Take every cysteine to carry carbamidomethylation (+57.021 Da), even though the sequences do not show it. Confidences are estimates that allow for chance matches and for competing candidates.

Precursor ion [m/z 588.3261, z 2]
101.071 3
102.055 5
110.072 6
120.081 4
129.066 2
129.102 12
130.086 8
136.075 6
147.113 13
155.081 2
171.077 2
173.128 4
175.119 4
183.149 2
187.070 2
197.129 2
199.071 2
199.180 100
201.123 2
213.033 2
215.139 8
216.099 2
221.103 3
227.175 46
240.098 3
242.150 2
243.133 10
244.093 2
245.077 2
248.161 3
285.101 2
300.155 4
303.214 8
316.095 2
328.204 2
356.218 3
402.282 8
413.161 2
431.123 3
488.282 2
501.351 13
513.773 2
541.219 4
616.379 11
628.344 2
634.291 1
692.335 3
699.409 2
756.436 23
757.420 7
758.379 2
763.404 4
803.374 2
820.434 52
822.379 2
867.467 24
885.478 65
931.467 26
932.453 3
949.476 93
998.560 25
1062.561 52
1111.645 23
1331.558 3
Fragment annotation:
147.113,y1+ +K
303.214,y2+ +R
402.282,y3+ +V
501.351,y4+ +V
616.379,y5+ +D
820.434,y7+ +GM(+15.99)
949.476,y8+ +E
1062.561,y9+ +L
227.175,b2+ +IL
356.218,b3+ +E
129.102,y1-H2O+
130.086,y1-NH3+
756.436,y7-CH4SO+
885.478,y8-CH4SO+
931.467,y8-H2O+
932.453,y8-NH3+
998.560,y9-CH4SO+
199.180,a2+
187.070,int EG
215.139,int LE-CO
243.133,int LE
300.155,int LEG
102.055,imm. E
Assignment: ILEGM(+15.99)DVVRK
Assignment confidence: 99%
Modified residues: oxidation on M5
Chemical formula: C50H90N14O16S
Precursor mass error: -0.3 ppm
Intensity explained: 79%
Cleavages seen: 8 of 9
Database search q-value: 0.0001
Protein match: Peptidyl-prolyl cis-trans isomerase (ppib, Q6PBW4)
Location: 172-181
Organism: Danio rerio
Measured neutral mass: 1174.638 Da
Residues whose order the peaks leave open: G4-M5

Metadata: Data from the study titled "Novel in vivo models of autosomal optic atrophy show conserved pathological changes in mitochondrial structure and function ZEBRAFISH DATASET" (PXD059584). Species sampled: Danio rerio. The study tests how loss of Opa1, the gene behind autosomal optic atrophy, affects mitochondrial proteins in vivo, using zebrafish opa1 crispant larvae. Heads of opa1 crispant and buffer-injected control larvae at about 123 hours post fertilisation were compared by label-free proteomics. Enzymatic digestion was performed using trypsin. Source instrument: Q Exactive. Fragments with a clear isotope pattern were recalculated as singly charged ions.